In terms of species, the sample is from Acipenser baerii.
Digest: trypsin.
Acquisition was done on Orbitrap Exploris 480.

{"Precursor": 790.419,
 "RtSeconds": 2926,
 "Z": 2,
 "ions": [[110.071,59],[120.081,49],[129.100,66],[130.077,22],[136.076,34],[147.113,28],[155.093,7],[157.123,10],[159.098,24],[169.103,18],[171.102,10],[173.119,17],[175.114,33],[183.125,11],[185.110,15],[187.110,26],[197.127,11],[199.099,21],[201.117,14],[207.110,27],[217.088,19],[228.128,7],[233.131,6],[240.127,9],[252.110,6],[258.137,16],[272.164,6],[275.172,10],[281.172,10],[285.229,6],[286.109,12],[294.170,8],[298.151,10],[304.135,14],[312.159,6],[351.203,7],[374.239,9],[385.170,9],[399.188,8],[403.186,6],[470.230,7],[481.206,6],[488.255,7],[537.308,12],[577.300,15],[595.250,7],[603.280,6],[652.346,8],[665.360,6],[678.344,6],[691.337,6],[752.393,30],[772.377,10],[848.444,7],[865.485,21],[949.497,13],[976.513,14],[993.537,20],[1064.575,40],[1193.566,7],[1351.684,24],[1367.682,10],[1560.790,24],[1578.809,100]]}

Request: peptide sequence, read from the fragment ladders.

Converting the precursor at m/z 790.419 (2+) to neutral mass gives 1578.823 Da.

Start at 19.018 (water plus a proton) and follow the y series from the C-terminus:
y1 147.113: +128.095 = K
y2 275.172: +128.059 = Q
y3 374.239: +99.067 = V
y4 537.308: +163.069 = Y
y5 665.360: +128.052 = Q
y6 752.393: +87.033 = S
y7 865.485: +113.092 = L/I
y8 993.537: +128.052 = Q
y9 1064.575: +71.038 = A
MH+ - last y ion: 515.26 = a gap that this step does not resolve

b series (read from the N-terminus; start 1.007, a proton):
b2 187.110: +186.103 = maybe S + V; order not shown
b4 403.186: +216.076 = maybe D + T, or E + S; order not shown

Across the two ladders, b 403.186 to the complement of y 1064.575: 113.08 = L/I

So far the sequence reads [186.103 Da][216.076 Da]LAQLSQYVQK, with masses in place of the unread parts. Mass does not tell L from I, so L stands for either.

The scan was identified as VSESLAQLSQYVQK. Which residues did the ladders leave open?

186.103 Da is VS, whose residues add up to 186.100.
216.076 Da is ES, whose residues add up to 216.075.
Total: 1578.825 Da calculated, 1578.823 Da from the precursor.

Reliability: secure, 99%
Fragment matches: 136.076 (Imm-Y); 147.113 (y1); 187.110 (b2); 275.172 (y2); 374.239 (y3); 385.170 (b4-H2O); 403.186 (b4); 537.308 (y4); 665.360 (y5); 752.393 (y6); 848.444 (y7-NH3); 865.485 (y7); 976.513 (y8-NH3); 993.537 (y8); 1064.575 (y9)